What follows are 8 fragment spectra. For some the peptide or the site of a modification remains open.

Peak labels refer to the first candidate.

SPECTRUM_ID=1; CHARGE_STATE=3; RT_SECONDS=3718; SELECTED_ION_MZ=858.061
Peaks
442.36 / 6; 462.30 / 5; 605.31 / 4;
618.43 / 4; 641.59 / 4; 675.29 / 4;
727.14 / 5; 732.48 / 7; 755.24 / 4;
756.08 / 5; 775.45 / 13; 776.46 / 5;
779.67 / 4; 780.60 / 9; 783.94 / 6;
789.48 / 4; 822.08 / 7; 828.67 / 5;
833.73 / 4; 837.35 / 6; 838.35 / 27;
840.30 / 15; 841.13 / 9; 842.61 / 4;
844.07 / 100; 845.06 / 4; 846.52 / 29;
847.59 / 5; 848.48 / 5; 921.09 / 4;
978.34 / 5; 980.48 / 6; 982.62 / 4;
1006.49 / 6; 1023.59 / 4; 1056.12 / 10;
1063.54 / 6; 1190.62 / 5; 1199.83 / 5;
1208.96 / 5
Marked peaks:
m/z 462.30: y4
m/z 618.43: y6
m/z 732.48: y8
m/z 789.48: y9
m/z 846.52: y10
m/z 1063.54: y12
m/z 442.36: b1
m/z 605.31: b2
m/z 1023.59: b6
m/z 783.94: b15++
m/z 921.09: b18++
m/z 1056.12: b22++
m/z 1199.83: b25++
m/z 1190.62: b25-H2O++
m/z 847.59: y10 isotope
Suggested sequence: (+304.21)-HYSSSR(+0.98)SGGGGGGGGC(+57.02)GGGGGVSSLR [highly likely]
Elemental formula: C95[13C]7H163N35[15N]2O39S
Bonds covered: 11 of 25
Residues the ladder does not order: S3-R6, S7-G14, G21-V22, S23-L25

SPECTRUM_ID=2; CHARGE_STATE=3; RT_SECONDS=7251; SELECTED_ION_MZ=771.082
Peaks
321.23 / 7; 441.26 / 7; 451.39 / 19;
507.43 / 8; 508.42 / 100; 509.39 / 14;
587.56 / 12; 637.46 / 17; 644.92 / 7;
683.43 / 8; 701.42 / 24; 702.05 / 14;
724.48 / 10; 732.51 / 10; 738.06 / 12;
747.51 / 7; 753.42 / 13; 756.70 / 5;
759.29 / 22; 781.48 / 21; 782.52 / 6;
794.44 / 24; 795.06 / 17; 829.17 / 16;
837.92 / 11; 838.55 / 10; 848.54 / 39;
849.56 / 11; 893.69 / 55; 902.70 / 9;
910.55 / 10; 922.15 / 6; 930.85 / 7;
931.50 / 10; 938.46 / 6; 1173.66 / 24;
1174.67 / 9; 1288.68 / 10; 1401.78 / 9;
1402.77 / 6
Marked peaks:
m/z 451.39: y1
m/z 508.42: y2
m/z 637.46: y3
m/z 724.48: y4
m/z 781.48: y5
m/z 910.55: y6
m/z 732.51: y11++
m/z 747.51: b4
m/z 848.54: b5
m/z 1173.66: b8
m/z 587.56: b8++
m/z 1288.68: b9
m/z 644.92: b9++
m/z 1401.78: b10
m/z 701.42: b10++
m/z 794.44: b12++
m/z 837.92: b13++
m/z 902.70: b14++
m/z 930.85: b15++
m/z 829.17: b13-H2O++
m/z 893.69: b14-H2O++
m/z 922.15: b15-H2O++
m/z 509.39: y2 isotope
m/z 782.52: y5 isotope
m/z 849.56: b5 isotope
m/z 1174.67: b8 isotope
m/z 1402.77: b10 isotope
Suggested sequence: (+304.21)-VDIDTPDIN(+0.98)IEGSEGK(+304.21) [highly likely]
Elemental formula: C87[13C]14H165N19[15N]4O37
Bonds covered: 10 of 15
Residues the ladder does not order: V1-D4, P6-I8

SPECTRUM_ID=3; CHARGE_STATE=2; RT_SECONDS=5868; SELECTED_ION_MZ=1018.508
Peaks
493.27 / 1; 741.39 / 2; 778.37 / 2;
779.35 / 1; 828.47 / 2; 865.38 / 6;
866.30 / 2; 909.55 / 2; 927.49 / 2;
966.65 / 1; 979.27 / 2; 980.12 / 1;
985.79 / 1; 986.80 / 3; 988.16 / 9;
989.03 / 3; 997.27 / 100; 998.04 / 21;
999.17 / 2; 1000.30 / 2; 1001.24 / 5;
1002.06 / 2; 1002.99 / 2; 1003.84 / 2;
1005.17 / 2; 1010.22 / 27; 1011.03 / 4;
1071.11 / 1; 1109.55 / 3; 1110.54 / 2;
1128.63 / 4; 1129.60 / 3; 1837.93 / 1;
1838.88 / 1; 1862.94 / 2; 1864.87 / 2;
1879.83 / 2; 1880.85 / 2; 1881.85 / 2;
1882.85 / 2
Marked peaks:
m/z 778.37: y10
m/z 865.38: y11
m/z 828.47: b5
m/z 927.49: b6
m/z 779.35: y10 isotope
m/z 866.30: y11 isotope
Suggested sequence: (+304.21)-TSFTSVSRSGGGGGGGFGR with an M+1 precursor [less likely]; alternatively (+304.21)-TSFTSVSR(+0.98)SGGGGGGGFGR [less likely]
A deamidated peptide is hard to tell from a heavier isotope of the unmodified one.

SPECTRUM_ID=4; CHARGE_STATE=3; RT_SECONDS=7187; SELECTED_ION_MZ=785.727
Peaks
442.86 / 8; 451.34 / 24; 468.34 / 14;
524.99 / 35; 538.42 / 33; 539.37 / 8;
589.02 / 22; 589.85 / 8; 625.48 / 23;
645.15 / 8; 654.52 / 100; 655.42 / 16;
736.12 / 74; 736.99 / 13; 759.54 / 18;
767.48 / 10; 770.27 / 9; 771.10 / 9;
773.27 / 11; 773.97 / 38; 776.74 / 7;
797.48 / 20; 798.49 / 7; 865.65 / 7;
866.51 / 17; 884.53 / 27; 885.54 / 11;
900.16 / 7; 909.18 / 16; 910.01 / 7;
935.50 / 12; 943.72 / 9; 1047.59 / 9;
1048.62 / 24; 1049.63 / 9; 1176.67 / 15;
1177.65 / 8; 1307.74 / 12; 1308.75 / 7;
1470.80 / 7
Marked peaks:
m/z 451.34: y1
m/z 538.42: y2
m/z 625.48: y3
m/z 797.48: y5
m/z 884.53: y6
m/z 442.86: y6++
m/z 1047.59: y7
m/z 935.50: b6
m/z 468.34: b6++
m/z 1048.62: b7
m/z 1176.67: b8
m/z 589.02: b8++
m/z 1307.74: b9
m/z 654.52: b9++
m/z 1470.80: b10
m/z 736.12: b10++
m/z 865.65: b13++
m/z 909.18: b14++
m/z 866.51: y6-H2O
m/z 900.16: b14-H2O++
m/z 943.72: b15-H2O++
m/z 539.37: y2 isotope
m/z 798.49: y5 isotope
m/z 885.54: y6 isotope
m/z 1049.63: b7 isotope
m/z 1177.65: b8 isotope
m/z 1308.75: b9 isotope
Suggested sequence: (+304.21)-QGAENMIQMYSN(+0.98)GSSK(+304.21) with an M+1 precursor [highly likely]
Elemental formula: C86[13C]14H162N22[15N]4O34S2
Bonds covered: 9 of 15
Residues the ladder does not order: Q1-M6, N12-G13

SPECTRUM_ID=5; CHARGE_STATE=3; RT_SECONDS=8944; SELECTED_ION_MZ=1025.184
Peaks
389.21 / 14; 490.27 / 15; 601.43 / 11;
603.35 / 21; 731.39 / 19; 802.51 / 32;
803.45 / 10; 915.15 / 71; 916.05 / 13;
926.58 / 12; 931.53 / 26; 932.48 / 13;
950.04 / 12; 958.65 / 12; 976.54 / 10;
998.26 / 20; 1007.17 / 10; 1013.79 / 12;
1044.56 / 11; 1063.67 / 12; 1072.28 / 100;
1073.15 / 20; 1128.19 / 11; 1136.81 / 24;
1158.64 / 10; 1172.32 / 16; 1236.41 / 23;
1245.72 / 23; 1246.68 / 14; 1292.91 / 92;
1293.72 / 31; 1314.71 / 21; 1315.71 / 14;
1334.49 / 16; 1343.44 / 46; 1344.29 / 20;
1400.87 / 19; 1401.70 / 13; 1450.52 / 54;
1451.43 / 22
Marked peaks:
m/z 389.21: y3
m/z 490.27: y4
m/z 603.35: y5
m/z 731.39: y6
m/z 802.51: y7
m/z 931.53: y8
m/z 1044.56: y9
m/z 1158.64: y10
m/z 1245.72: y11
m/z 926.58: b5
m/z 915.15: b12++
m/z 958.65: b13++
m/z 1072.28: b15++
m/z 1136.81: b16++
m/z 1172.32: b17++
m/z 1236.41: b18++
m/z 1292.91: b19++
m/z 1343.44: b20++
m/z 1400.87: b21++
m/z 1450.52: b22++
m/z 803.45: y7 isotope
m/z 932.48: y8 isotope
m/z 1246.68: y11 isotope
Suggested sequence: (+304.21)-YC(+57.02)GQLQM(+31.99)IQEQISNLEAQITDVR [less likely]

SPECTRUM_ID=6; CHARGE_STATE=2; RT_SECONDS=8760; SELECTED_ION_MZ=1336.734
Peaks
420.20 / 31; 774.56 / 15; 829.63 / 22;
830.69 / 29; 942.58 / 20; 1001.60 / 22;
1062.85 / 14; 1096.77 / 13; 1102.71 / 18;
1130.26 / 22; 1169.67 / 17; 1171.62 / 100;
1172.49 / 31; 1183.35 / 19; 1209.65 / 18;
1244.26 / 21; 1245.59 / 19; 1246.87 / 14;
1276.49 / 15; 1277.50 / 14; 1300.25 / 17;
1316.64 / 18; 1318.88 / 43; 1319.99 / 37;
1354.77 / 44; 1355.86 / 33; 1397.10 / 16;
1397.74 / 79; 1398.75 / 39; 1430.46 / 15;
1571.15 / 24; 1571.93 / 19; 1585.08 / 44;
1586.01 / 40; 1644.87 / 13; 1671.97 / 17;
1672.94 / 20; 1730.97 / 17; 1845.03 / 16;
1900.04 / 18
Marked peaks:
m/z 829.63: y7
m/z 942.58: y8
m/z 1169.67: y10
m/z 1354.77: y12
m/z 1571.15: y14
m/z 1671.97: y15
m/z 420.20: b1
m/z 774.56: b4
m/z 1001.60: b6
m/z 1102.71: b7
m/z 1318.88: b9
m/z 1730.97: b13
m/z 1319.99: b9 isotope
m/z 1355.86: y12 isotope
m/z 1672.94: y15 isotope
Suggested sequence: (+304.21)-N(+0.98)QILNLTTDNANILLQIDNAR [more likely than not]; alternatively (+304.21)-NQ(+0.98)ILNLTTDNANILLQIDNAR [less likely]
The doubt is over which residue is modified.

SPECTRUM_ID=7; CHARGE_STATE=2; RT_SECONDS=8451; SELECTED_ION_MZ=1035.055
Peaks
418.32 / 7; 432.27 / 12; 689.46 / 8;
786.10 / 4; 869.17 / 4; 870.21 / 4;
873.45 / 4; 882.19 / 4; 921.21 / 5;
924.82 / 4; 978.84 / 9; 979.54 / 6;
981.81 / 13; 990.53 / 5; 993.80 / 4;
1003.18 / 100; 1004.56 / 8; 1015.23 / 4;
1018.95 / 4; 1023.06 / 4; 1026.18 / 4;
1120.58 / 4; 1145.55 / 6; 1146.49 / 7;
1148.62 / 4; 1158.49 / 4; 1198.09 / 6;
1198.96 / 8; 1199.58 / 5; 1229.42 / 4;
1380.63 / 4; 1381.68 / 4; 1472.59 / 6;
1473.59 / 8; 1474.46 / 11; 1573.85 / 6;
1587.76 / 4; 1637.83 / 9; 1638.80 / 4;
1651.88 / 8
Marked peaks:
m/z 432.27: y4
m/z 1380.63: y12
m/z 1651.88: y15
m/z 418.32: b1
m/z 689.46: b4
m/z 873.45: b6
m/z 1148.62: b8
m/z 1637.83: b12
m/z 1120.58: a8
m/z 1026.18: p-H2O++
m/z 1381.68: y12 isotope
m/z 1638.80: b12 isotope
Suggested sequence: (+304.21)-IVGDLAQFM(+15.99)VQN(+0.98)GLSR [more likely than not]

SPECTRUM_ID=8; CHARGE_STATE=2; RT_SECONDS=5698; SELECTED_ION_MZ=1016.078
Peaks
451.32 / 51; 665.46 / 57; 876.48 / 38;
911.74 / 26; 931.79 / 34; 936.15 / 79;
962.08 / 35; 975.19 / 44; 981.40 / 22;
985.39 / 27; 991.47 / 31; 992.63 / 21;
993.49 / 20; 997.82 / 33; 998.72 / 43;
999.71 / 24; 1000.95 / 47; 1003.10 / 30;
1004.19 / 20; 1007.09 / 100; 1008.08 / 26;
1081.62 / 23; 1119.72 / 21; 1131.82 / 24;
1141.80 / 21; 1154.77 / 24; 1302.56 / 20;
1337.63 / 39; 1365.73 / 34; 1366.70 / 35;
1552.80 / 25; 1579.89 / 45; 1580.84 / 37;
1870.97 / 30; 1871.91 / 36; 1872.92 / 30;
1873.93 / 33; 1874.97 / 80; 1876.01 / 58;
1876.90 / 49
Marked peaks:
m/z 451.32: y1
m/z 665.46: y3
m/z 911.74: y5
m/z 1154.77: y7
m/z 876.48: b5
m/z 1119.72: b7
m/z 1365.73: b9
m/z 1579.89: b11
m/z 1552.80: y11-NH3
m/z 1366.70: b9 isotope
m/z 1580.84: b11 isotope
Suggested sequence: (+304.21)-RTNAENEFVTIK(+304.21) with an M+1 precursor [about even]

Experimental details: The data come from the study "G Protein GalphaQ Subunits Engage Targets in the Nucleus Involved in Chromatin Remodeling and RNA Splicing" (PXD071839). The sample derives from Homo sapiens. The proteins had been digested by trypsin. Which instrument and fragmentation? Orbitrap Fusion and CID. Fragments were measured at unit resolution, so match them within 0.5 m/z.